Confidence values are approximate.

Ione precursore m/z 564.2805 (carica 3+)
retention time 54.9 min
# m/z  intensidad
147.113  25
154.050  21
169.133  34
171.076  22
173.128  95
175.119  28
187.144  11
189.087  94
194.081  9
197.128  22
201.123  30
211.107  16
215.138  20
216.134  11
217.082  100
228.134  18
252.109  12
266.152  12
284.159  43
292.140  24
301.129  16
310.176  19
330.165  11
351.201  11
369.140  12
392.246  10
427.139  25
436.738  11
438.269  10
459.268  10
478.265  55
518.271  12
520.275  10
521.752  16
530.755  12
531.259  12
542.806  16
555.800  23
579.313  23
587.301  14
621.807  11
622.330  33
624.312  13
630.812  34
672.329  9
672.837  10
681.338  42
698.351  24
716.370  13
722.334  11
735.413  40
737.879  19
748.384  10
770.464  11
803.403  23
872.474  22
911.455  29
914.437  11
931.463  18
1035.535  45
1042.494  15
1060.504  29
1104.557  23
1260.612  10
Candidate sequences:
1. SELTSIEQSHTPAYK (99%)
Formula: C73H115N19O27 | Cleavages seen: 12 of 14
Peak labels: 217.08 b2 | 173.13 internal-SI-CO | 189.09 a2 | 478.27 y4 | 681.34 y12^2 | 630.81 y11^2 | 201.12 internal-SI | 1060.50 y9 | 147.11 y1 | 579.31 y5 | 803.40 y7 | 197.13 internal-LT-H2O | 215.14 internal-LT | 737.88 y13^2 | 310.18 y2 | 931.46 y8 | 521.75 y9-H2O^2 | 1042.49 y9-H2O | 587.30 y10^2 | 716.37 y6 | 531.26 y9^2 13C | 530.76 y9^2 | 330.17 b3 | 187.14 internal-LT-CO | 621.81 y11-H2O^2 | 914.44 y8-NH3 | 672.84 y12-H2O^2 13C | 1260.61 y11 | 672.33 y12-H2O^2

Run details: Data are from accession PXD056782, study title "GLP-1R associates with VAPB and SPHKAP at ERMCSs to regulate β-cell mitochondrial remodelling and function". Derived from Rattus norvegicus. Experimental condition: material: beta cell line (insulinoma cells); extract: anti-FLAG co-immunoprecipitate, on-bead tryptic digest. Peptides were generated by digestion with trypsin. The mass spectrometer used was Q Exactive, with HCD as the fragmentation method.